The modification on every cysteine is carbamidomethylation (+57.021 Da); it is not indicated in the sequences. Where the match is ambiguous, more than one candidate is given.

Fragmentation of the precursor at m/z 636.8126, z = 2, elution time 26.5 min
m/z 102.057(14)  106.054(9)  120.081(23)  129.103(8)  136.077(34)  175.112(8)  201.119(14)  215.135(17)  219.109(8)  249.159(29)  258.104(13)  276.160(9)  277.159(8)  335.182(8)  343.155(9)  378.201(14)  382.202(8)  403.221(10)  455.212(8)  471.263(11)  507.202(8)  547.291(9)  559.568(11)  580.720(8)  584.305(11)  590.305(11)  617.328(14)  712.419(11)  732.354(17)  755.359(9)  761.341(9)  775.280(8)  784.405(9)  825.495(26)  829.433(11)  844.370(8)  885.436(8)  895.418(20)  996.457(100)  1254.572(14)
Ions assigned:
y(8): 996.457
Y immonium: 136.077
a(2): 249.159
y(7): 895.418
y(6): 732.354
b(3): 378.201
y(5): 617.328
b(2): 277.159
Sequence: LYTYDDVVER
Assignment confidence: 0.90
Alternative assignments: none
Backbone bonds with an ion: 4 of 9
Neutral mass: 1271.611 Da
Stretches of unproven order: L1-Y2, D6-R10

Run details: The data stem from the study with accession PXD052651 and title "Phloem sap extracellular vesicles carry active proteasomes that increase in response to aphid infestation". Organism: Cucumis melo var. momordica. The sample was digested using trypsin. Instrument: TripleTOF 5600.